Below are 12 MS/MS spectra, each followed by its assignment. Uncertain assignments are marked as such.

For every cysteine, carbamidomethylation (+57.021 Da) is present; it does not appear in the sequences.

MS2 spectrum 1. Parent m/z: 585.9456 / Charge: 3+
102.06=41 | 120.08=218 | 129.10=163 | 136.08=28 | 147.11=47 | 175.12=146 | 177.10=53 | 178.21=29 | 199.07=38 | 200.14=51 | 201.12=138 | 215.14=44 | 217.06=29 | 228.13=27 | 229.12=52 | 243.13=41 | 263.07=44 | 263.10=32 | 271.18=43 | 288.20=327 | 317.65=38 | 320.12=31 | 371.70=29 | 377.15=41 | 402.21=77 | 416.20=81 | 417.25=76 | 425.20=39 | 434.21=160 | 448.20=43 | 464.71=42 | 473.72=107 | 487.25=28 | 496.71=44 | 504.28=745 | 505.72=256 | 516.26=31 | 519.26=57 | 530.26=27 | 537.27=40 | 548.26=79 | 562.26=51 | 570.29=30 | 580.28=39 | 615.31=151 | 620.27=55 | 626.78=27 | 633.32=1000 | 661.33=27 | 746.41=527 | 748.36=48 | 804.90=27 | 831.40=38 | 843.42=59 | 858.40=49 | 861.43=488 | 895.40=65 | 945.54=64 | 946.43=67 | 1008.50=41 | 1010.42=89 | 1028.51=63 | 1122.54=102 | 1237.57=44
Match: M(ox)DKKN(deam)GGFDLESEIR (99%)
Mass error: +0.3 ppm; Matched intensity: 79%
Ions assigned:
102.06 → Imm-E
120.08 → Imm-F
175.12 → y1
199.07 → b2-CH4SO
201.12 → internal DL-CO
215.14 → internal LE-CO
229.12 → internal DL
243.13 → internal LE
263.07 → b2
263.10 → internal FD
271.18 → y2-NH3
288.20 → y2
317.65 → b5++
320.12 → internal GFD
377.15 → internal N(deam)GGF
417.25 → y3
448.20 → b8++
487.25 → y4-NH3
496.71 → b9-H2O++
504.28 → y4
505.72 → b9++
519.26 → b4
562.26 → b10++
570.29 → b5-CH4SO
580.28 → precursor-NH3+++
615.31 → y5-H2O
626.78 → b11++
633.32 → y5
746.41 → y6
804.90 → y14++
831.40 → b8-CH4SO
843.42 → y7-H2O
861.43 → y7
895.40 → b8
946.43 → b9-CH4SO
1008.50 → y8
1010.42 → b9
1122.54 → y10
1237.57 → y11

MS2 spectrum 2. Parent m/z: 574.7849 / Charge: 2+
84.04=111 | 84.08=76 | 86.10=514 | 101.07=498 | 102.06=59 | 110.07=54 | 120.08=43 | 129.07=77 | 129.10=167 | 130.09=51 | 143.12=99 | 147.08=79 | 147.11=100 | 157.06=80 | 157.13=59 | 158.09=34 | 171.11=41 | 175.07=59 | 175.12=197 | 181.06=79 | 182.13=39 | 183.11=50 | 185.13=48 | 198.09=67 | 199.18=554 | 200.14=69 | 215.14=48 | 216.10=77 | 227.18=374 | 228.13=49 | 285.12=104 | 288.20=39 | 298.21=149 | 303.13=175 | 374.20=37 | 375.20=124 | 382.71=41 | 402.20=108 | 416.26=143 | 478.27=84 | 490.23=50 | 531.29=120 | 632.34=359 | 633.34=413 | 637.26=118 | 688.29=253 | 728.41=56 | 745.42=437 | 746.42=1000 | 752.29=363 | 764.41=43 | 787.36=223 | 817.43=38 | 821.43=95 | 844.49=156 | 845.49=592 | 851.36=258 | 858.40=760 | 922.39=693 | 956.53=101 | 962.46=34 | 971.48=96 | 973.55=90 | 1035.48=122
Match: LISECEELR (99%)
Mass error: +0.8 ppm; Matched intensity: 24%
Ions assigned:
84.04 → Imm-E-H2O
86.10 → Imm-L/I
102.06 → Imm-E
158.09 → y1-NH3
175.12 → y1
199.18 → a2
227.18 → b2
288.20 → y2
922.39 → y7
1035.48 → y8

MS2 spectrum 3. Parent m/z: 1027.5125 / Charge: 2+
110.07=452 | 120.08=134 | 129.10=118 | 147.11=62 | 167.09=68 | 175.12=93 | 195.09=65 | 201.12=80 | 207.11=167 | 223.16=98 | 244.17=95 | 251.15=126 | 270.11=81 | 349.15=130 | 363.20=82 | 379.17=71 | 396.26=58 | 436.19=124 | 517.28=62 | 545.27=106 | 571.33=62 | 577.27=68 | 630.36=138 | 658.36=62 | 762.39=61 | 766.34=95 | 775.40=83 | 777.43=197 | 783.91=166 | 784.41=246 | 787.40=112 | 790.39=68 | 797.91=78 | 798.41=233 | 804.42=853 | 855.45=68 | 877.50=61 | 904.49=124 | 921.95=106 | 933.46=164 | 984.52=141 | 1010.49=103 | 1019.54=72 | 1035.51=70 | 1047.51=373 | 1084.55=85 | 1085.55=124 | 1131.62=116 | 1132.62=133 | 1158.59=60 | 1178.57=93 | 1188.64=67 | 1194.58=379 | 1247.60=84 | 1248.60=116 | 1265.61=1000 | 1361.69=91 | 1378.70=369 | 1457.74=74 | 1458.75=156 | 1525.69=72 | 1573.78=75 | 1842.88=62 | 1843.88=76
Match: unassigned

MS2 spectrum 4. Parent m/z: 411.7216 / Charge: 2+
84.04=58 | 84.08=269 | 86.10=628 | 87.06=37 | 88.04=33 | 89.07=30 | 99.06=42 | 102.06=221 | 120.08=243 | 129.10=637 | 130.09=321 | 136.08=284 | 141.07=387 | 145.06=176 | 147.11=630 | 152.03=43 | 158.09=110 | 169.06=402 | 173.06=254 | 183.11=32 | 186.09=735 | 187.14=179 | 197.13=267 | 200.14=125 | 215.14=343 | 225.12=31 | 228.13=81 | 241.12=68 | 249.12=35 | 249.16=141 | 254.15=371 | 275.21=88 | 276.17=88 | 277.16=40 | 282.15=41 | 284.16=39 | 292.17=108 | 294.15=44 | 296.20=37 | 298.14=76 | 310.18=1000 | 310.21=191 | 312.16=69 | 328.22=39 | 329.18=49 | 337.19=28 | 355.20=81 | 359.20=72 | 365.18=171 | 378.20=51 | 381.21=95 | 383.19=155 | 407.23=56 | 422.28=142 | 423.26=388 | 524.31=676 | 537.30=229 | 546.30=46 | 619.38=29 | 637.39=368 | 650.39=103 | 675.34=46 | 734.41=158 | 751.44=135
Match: N(deam)GLNIYK (99%)
Mass error: +0.4 ppm; Matched intensity: 42%
Ions assigned:
84.08 → Imm-K-NH3
86.10 → Imm-L/I
87.06 → Imm-N
88.04 → a1
129.10 → y1-H2O
130.09 → y1-NH3
136.08 → Imm-Y
145.06 → a2
147.11 → y1
173.06 → b2
292.17 → y2-H2O
310.18 → y2
423.26 → y3
537.30 → y4
650.39 → y5

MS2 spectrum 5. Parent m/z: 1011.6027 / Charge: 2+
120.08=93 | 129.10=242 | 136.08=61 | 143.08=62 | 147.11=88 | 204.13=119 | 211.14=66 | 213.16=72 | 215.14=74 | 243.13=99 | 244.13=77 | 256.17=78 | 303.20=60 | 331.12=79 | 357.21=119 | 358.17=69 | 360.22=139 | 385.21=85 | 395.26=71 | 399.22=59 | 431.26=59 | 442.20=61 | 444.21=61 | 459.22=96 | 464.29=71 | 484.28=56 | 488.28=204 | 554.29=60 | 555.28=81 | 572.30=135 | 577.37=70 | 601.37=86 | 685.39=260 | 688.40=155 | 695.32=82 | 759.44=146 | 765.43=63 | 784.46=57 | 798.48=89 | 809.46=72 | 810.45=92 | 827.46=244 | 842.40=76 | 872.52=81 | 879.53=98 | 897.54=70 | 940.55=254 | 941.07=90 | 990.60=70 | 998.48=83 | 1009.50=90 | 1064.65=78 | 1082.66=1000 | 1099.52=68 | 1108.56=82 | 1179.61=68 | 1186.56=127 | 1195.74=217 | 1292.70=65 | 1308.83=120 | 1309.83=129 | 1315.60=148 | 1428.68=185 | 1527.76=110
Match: (ac)-VITN(deam)DKLIPIIASLGAGVGK (99%)
Mass error: +6.7 ppm; Matched intensity: 46%
Ions assigned:
129.10 → y1-H2O
147.11 → y1
204.13 → y2
211.14 → internal IP
215.14 → internal IT
244.13 → internal DK
303.20 → y3
357.21 → internal DKL
360.22 → y4
395.26 → internal PIIA
431.26 → y5
488.28 → y6
601.37 → y7
688.40 → y8
759.44 → y9
872.52 → y10
941.07 → y19++
1064.65 → y12-H2O
1082.66 → y12
1195.74 → y13
1308.83 → y14
1309.83 → y14 M+1

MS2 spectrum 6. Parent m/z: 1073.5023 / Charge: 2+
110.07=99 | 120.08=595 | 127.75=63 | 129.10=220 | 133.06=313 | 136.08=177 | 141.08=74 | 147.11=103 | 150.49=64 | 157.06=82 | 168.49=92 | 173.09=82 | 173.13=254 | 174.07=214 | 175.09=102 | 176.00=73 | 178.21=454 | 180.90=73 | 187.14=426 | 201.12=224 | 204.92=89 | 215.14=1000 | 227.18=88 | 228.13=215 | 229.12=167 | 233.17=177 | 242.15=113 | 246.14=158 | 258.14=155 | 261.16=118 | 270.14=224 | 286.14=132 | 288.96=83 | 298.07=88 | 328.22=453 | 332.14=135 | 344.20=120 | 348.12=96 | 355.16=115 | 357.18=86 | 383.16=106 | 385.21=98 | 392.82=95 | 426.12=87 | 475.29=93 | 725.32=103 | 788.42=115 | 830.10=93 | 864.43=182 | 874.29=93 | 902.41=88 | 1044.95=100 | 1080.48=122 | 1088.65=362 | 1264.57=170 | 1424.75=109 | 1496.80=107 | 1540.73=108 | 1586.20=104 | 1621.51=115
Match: unidentified

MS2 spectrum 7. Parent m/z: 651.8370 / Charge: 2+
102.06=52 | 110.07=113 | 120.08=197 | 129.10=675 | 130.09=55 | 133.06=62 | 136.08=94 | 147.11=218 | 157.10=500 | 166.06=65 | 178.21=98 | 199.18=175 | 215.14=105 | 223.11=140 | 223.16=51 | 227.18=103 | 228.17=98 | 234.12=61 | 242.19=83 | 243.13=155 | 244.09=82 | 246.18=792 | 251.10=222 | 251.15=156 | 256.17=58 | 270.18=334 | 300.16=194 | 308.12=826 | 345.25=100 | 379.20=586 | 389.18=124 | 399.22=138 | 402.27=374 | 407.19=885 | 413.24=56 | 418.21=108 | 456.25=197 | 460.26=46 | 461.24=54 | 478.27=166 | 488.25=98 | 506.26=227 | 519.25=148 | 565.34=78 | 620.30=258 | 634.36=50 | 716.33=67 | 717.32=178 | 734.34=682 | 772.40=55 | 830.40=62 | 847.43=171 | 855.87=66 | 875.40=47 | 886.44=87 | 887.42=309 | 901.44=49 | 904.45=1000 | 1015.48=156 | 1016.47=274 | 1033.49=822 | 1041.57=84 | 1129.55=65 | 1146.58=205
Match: (ac)-LIEGLNTTREN at M+1 (90%)
Matched intensity: 37%
Ions assigned:
102.06 → Imm-E
133.06 → y1
244.09 → y2-H2O
300.16 → internal IEG
413.24 → internal IEGL
418.21 → y3
488.25 → internal TTRE
519.25 → y4
620.30 → y5
716.33 → y6-H2O
717.32 → y6-NH3
734.34 → y6
830.40 → y7-NH3
847.43 → y7
886.44 → y8-H2O
887.42 → y8-NH3
904.45 → y8
1015.48 → y9-H2O
1016.47 → y9-NH3
1033.49 → y9
1129.55 → y10-NH3
1146.58 → y10

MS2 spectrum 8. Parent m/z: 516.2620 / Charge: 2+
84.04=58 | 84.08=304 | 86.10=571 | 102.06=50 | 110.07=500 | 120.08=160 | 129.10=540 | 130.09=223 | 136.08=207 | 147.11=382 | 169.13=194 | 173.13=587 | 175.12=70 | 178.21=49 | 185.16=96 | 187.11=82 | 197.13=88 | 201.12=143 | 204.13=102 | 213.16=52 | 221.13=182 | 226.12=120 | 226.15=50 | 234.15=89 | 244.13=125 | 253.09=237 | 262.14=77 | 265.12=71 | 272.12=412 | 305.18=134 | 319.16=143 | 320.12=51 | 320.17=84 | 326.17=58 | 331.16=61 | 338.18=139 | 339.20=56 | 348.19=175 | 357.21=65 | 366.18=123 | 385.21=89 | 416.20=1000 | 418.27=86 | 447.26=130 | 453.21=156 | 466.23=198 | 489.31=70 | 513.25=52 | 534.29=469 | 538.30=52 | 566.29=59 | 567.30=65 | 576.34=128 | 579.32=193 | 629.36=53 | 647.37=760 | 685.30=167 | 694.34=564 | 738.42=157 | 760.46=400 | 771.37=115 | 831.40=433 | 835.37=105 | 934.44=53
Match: (ac)-IYHIN(deam)SGGK (99%)
Mass error: +1.1 ppm; Matched intensity: 31%
Ions assigned:
84.08 → Imm-K-NH3
86.10 → Imm-L/I
110.07 → Imm-H
129.10 → y1-H2O
130.09 → y1-NH3
136.08 → Imm-Y
147.11 → y1
187.11 → y2-NH3
204.13 → y2
244.13 → y3-NH3
319.16 → b2
331.16 → y4-NH3
348.19 → y4
366.18 → internal HIN(deam)
453.21 → internal HIN(deam)S
771.37 → b6

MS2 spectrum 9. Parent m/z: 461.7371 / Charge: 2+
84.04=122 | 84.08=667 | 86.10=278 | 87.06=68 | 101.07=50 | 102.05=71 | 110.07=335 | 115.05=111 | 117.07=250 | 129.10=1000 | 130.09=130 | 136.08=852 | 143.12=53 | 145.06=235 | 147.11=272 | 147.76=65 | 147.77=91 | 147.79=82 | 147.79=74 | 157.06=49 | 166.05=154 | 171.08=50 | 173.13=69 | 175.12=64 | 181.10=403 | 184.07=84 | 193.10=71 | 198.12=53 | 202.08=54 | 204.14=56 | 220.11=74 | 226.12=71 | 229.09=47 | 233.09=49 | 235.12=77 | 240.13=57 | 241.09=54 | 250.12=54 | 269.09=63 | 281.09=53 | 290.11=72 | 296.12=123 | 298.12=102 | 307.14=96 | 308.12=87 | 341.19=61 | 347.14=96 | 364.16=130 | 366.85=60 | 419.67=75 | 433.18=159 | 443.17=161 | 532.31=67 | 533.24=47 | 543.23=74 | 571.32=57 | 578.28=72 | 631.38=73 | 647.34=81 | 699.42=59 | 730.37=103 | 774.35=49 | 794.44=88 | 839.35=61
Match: not identified

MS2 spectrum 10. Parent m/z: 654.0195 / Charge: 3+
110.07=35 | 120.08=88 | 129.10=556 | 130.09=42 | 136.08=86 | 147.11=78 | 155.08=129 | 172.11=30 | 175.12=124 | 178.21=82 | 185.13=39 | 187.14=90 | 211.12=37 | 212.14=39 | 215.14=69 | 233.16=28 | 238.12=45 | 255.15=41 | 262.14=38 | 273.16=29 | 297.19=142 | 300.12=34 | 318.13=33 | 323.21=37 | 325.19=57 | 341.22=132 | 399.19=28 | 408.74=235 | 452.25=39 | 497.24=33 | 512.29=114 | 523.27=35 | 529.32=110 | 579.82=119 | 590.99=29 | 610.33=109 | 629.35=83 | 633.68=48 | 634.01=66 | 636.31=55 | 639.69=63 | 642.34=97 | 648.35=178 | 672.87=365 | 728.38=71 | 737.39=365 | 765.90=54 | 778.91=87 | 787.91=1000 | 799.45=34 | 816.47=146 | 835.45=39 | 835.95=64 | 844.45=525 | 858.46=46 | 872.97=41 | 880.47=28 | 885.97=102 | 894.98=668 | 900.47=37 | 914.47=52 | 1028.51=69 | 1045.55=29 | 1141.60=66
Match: unknown

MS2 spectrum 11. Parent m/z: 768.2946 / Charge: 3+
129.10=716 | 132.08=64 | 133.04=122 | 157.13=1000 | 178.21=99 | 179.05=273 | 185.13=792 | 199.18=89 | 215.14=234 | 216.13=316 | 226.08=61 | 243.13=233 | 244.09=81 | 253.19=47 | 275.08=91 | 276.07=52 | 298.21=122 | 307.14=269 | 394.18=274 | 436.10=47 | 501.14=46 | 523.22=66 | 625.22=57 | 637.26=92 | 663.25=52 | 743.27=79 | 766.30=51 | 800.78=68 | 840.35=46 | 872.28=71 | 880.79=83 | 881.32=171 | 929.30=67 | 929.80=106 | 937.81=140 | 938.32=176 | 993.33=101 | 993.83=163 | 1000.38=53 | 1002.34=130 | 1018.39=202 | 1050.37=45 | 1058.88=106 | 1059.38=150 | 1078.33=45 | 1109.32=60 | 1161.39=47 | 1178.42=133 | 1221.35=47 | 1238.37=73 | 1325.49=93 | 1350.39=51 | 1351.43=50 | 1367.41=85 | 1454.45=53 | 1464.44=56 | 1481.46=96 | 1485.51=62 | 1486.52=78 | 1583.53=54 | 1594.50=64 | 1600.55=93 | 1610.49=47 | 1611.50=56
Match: no reliable match

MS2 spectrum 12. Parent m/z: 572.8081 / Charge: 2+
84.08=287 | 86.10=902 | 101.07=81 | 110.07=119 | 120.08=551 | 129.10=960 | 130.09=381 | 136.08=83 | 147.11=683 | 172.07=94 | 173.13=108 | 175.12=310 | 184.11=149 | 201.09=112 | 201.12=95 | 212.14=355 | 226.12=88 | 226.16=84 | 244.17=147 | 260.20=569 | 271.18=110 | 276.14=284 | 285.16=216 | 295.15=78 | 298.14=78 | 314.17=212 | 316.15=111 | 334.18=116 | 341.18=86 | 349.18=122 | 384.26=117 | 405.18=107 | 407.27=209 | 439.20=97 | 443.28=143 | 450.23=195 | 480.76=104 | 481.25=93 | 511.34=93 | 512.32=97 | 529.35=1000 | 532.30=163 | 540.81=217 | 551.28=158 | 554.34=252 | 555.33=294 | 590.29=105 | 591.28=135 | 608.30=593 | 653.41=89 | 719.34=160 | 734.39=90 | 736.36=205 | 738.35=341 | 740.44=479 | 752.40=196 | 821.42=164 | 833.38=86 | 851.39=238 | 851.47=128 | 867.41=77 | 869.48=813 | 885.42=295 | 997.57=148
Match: M(ox)KESVFFIK (99%)
Mass error: +1.6 ppm; Matched intensity: 59%
Ions assigned:
84.08 → Imm-K-NH3
86.10 → Imm-L/I
120.08 → Imm-F
129.10 → y1-H2O
130.09 → y1-NH3
147.11 → y1
212.14 → b2-CH4SO
260.20 → y2
276.14 → b2
295.15 → internal FF
298.14 → internal ESV-H2O
316.15 → internal ESV
334.18 → internal SVF
341.18 → b3-CH4SO
405.18 → b3
407.27 → y3
481.25 → internal SVFF
540.81 → precursor-CH4SO++
554.34 → y4
591.28 → b5
653.41 → y5
738.35 → b6
740.44 → y6
821.42 → b7-CH4SO
851.47 → y7-H2O
867.41 → b7-H2O
869.48 → y7
885.42 → b7
997.57 → y8

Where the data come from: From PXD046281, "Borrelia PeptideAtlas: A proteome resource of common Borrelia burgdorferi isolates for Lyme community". Taxon: Borreliella burgdorferi.